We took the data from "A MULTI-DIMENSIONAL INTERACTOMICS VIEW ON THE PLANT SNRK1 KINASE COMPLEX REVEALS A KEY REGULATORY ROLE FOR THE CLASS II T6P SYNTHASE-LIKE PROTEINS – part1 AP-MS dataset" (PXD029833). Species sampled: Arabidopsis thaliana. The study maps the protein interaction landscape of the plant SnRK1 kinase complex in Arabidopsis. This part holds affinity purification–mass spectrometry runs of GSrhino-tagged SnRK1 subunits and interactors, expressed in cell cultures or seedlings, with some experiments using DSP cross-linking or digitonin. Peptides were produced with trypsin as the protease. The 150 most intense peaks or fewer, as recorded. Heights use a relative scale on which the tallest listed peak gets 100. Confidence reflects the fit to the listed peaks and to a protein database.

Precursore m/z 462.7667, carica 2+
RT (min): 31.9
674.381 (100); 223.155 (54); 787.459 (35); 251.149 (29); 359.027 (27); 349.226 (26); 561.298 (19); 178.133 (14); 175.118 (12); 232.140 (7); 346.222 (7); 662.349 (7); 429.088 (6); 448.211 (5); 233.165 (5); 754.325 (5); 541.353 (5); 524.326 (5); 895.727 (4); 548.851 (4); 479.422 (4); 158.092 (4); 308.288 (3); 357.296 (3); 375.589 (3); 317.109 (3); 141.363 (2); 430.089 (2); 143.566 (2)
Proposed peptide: HIILSEGR (very high)
Modified residues: none; Chemical formula: C40H69N13O12; Monoisotopic mass: 923.5189 Da; Explained intensity: 68%; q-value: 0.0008; Termini: one end was not made by the enzyme; Order taken from the database: S5-E6
Annotated peaks: 158.092 is y(1)-NH3, 175.118 is y(1), 223.155 is a(2), 232.140 is y(2), 251.149 is b(2), 346.222 is b(3)-H2O, 448.211 is y(4), 561.298 is y(5), 674.381 is y(6), 787.459 is y(7)